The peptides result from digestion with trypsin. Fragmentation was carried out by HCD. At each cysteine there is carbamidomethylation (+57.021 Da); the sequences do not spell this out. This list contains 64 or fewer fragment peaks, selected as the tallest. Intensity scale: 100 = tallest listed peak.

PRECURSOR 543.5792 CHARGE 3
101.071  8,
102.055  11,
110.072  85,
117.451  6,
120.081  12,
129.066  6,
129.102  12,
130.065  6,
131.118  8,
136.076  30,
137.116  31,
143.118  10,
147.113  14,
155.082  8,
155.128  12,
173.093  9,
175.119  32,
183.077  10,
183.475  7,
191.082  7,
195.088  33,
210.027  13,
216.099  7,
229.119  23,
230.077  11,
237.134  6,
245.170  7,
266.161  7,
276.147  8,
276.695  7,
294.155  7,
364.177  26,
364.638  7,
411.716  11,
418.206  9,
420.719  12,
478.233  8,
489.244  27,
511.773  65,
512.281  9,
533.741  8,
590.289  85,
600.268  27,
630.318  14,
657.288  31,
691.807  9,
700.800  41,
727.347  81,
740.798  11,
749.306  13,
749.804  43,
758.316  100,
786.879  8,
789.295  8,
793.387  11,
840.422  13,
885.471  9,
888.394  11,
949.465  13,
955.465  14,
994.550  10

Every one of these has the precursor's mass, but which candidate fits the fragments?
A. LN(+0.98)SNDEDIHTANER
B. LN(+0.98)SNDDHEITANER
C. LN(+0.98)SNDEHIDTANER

A, i.e. LN(+0.98)SNDEDIHTANER. In terms of matched b and y ions, the counts are 16 for A, 9 for B and 11 for C.

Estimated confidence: 0.99
Fragment matches: 102.06 (Imm-E), 110.07 (Imm-H), 155.08 (int. TA-H2O), 173.09 (int. TA), 175.12 (y(1)), 229.12 (b(2)), 230.08 (int. ND), 364.18 (y(6)++), 411.72 (y(7)-H2O++), 418.21 (y(3)), 420.72 (y(7)++), 478.23 (y(8)++), 489.24 (y(4)), 533.74 (y(9)-H2O++), 590.29 (y(5)), 600.27 (y(10)++), 657.29 (y(11)++), 691.81 (y(12)-H2O++), 700.80 (y(12)++), 727.35 (y(6)), 749.31 (y(13)-H2O++), 749.80 (y(13)-NH3++), 758.32 (y(13)++), 789.30 (b(7)), 840.42 (y(7)), 955.47 (y(8))